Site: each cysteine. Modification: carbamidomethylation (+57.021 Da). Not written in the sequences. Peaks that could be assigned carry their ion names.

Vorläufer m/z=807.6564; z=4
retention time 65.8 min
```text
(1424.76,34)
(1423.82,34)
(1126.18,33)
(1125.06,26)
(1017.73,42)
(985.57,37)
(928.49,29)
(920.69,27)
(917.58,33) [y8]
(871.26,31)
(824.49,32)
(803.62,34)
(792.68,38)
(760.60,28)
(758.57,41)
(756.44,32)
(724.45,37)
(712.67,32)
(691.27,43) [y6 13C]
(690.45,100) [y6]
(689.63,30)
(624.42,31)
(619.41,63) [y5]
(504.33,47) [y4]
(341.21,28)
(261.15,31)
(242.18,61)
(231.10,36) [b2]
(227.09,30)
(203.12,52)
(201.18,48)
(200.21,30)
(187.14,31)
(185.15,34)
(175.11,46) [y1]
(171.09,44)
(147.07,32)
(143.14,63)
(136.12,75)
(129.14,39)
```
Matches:
- MVSLLQEKNDLQLQVQAEQDNLADAEER	90%
Molecular formula: C134H223N39O51S
Calculated monoisotopic mass: 3226.5776 Da
Intensity explained: 23%
Cleavages seen: 6 of 27
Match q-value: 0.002
Taxon: Homo sapiens
Precursor neutral mass: 3226.596 Da

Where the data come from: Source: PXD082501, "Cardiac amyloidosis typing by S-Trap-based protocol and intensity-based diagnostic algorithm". Species: Homo sapiens. Conditions of this sample: material: endomyocardial biopsy, amyloid-rich microdissected area; clinical group: cardiac amyloidosis; extract: S-Trap tryptic digest. Peptides were generated by digestion with trypsin. Run on Orbitrap Fusion, fragmented with HCD. MS2 resolution: low (0.5 m/z tolerance).